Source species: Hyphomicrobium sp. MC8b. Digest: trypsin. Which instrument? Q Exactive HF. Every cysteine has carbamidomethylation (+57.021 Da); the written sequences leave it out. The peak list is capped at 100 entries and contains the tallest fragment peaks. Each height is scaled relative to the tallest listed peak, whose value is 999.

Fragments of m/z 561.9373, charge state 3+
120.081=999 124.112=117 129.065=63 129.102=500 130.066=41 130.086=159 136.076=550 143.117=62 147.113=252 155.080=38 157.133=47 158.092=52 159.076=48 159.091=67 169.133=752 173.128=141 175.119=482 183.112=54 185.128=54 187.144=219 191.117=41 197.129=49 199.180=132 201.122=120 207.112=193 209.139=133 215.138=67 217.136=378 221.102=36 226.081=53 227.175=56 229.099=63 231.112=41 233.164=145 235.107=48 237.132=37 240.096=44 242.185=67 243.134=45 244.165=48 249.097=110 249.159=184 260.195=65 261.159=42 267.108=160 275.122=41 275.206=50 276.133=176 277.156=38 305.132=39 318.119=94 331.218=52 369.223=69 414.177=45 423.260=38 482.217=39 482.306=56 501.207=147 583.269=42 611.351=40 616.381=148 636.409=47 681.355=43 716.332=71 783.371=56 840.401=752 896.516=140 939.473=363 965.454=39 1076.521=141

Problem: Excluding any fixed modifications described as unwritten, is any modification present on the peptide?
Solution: No modifications to list.

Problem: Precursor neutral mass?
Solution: (m/z − 1.00728) × 3 = 1682.790 Da.

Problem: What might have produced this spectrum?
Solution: IMSFEHVGSITFCR [95%]

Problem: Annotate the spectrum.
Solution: immonium F (120.081), y1-NH3 (158.092), y1 (175.119), a2 (217.136), y2-NH3 (318.119), internal-FEH (414.177), y3 (482.217), internal-SFEH (501.207), y4 (583.269), y6 (783.371), y7 (840.401), y8 (939.473), y9 (1076.521)

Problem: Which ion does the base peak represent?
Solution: Assignment for m/z 120.081: immonium F, i.e. the immonium ion of phenylalanine.

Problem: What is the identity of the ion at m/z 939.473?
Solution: What appears at m/z 939.473 is y8, namely the last 8 residues (VGSITFCR), charge 1+.

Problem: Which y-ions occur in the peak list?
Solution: y1, y3, y4, y6, y7, y8 and y9.

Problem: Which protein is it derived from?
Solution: Elongation factor G (fusA, A0A1I7NCV8, Hyphomicrobium facile), residues 321 to 334; it is shared, with other genes numbering 1.